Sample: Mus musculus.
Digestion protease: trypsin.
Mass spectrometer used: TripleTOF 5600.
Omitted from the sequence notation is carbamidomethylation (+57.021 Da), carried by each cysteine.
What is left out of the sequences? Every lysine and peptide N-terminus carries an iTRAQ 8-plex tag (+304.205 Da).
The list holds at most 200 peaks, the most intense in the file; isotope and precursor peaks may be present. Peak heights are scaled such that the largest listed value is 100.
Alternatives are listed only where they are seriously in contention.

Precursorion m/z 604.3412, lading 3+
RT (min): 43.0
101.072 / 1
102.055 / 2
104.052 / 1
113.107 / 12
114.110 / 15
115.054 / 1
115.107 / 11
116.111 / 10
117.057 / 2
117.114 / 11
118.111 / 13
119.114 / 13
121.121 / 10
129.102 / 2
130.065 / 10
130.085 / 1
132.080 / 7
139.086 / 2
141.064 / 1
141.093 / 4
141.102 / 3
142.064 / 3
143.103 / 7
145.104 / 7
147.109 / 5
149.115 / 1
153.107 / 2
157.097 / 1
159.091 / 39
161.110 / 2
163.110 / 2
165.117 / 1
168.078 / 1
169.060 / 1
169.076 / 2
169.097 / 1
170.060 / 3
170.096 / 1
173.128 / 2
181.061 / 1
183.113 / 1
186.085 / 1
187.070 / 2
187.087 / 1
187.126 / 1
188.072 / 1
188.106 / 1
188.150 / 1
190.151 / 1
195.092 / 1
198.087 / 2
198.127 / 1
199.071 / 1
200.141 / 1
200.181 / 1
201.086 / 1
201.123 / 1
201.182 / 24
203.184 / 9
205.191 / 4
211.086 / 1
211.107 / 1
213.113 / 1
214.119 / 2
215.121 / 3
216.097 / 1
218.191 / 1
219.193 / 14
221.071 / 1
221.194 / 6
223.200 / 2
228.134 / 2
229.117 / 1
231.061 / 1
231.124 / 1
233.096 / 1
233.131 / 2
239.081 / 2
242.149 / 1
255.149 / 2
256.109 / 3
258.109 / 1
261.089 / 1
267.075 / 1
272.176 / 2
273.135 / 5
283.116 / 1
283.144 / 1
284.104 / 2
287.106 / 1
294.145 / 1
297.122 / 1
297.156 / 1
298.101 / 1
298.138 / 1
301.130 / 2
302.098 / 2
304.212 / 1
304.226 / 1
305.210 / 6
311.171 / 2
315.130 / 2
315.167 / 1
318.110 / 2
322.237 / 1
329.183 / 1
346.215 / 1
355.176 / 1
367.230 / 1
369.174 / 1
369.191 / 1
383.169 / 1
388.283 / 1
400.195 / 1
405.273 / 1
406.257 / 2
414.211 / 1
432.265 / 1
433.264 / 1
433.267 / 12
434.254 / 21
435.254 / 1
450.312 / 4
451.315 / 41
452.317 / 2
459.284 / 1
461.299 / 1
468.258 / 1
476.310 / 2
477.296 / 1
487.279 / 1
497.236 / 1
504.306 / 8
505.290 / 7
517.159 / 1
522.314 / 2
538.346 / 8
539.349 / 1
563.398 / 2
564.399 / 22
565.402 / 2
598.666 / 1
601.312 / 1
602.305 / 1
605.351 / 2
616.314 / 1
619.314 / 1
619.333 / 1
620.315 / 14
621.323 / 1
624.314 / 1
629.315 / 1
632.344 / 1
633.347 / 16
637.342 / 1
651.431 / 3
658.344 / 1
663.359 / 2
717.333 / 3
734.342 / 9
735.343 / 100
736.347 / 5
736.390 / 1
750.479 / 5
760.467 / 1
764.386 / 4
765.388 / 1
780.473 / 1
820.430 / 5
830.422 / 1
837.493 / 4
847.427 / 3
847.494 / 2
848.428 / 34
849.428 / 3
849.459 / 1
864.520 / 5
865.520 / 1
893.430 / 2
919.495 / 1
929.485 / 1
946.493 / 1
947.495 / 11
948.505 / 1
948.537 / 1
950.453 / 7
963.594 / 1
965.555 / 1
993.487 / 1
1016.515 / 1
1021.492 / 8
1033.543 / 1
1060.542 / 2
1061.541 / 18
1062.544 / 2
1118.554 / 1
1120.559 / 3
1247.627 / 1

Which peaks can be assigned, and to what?
m/z 451.315: y1+ +K
m/z 564.399: y2+ +L
m/z 750.479: y3+ +W
m/z 864.520: y4+ +N
m/z 963.594: y5+ +V
m/z 434.254: b1+ +E
m/z 505.290: b2+ +A
m/z 620.315: b3+ +D
m/z 735.343: b4+ +D
m/z 848.428: b5+ +I
m/z 947.495: b6+ +V
m/z 1061.541: b7+ +N
m/z 1247.627: b8+ +W
m/z 367.230: y3-NH3++
m/z 847.494: y4-NH3+
m/z 487.279: b2-H2O+
m/z 602.305: b3-H2O+
m/z 717.333: b4-H2O+
m/z 830.422: b5-H2O+
m/z 929.485: b6-H2O+
m/z 406.257: a1+
m/z 477.296: a2+
m/z 820.430: a5+
m/z 919.495: a6+
m/z 1033.543: a7+
m/z 598.666: precursor-NH3+++
m/z 187.070: int AD
m/z 201.123: int DI-CO
m/z 214.119: int VN
m/z 229.117: int DI
m/z 231.061: int DD
m/z 273.135: int NW-CO
m/z 301.130: int NW
m/z 302.098: int ADD
m/z 400.195: int VNW
m/z 414.211: int NWL
m/z 102.055: immonium E
m/z 159.091: immonium W
m/z 305.210: cleaved tag
m/z 113.107: reporter
m/z 114.110: reporter
m/z 115.107: reporter
m/z 116.111: reporter
m/z 117.114: reporter
m/z 118.111: reporter
m/z 119.114: reporter
m/z 121.121: reporter
m/z 435.254: b1+ 13C
m/z 452.317: y1+ 13C
m/z 565.402: y2+ 13C
m/z 621.323: b3+ 13C
m/z 736.347: b4+ 13C
m/z 849.428: b5+ 13C
m/z 865.520: y4+ 13C
m/z 948.505: b6+ 13C
m/z 1062.544: b7+ 13C

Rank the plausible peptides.
EADDIVNWLK
Chance of being right: 99%
Looks chimeric with: QAEMEGAVQSIQGELSK (4+, m/z 604.08): b2+ 504.306, y2+ 538.346, b3+ 633.347, y3+ 651.431, b4+ 764.386, y4+ 780.473, y5+ 837.493, b5+ 893.430, b6+ 950.453, y6+ 965.555, b7+ 1021.492, b8+ 1120.559